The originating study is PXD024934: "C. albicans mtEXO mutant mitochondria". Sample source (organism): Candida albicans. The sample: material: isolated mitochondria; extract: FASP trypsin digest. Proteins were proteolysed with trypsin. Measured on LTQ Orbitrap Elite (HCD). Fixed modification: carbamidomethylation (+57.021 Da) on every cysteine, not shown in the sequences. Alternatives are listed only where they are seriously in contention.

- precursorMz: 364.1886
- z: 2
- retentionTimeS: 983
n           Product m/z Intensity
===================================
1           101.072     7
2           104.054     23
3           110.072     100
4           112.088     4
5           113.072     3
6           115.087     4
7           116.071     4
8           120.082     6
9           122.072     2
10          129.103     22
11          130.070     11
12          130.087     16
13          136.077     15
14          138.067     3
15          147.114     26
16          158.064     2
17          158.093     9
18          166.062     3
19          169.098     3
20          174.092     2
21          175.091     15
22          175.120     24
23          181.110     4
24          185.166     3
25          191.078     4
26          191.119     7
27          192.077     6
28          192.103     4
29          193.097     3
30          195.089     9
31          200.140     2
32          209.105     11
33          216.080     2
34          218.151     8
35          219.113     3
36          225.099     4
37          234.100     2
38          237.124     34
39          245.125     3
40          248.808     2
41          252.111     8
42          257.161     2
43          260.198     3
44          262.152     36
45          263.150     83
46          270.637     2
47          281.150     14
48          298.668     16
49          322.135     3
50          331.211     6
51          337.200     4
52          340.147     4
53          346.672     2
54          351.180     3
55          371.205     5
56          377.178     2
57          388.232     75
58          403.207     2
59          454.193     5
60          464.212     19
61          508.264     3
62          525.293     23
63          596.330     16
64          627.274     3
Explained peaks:
y1	175.12
y3	331.21
y4	388.23
y5	525.29
y5^2+	263.15
y6	596.33
y6^2+	298.67
b3	340.15
b5	454.19
y1-NH3	158.09
y2-NH3	257.16
y4-NH3	371.21
y5-NH3	508.26
b3-H2O	322.14
a2	175.09
internal-AH-CO	181.11
internal-HG	195.09
internal-AH	209.11
internal-HGG	252.11
internal-HGGV	351.18
imm. M	104.05
imm. H	110.07
imm. R-NH3	112.09
Call: MAHGGVR, secure
PTMs: none | Chemical formula: C29H50N12O8S | Calculated monoisotopic mass: 726.3595 Da | Bond coverage: 6 of 6 | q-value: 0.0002 | Protein: Glycerol-3-phosphate dehydrogenase (GUT2, A0A1D8PMP1) | Organism: Candida albicans | Measured neutral mass: 726.363 Da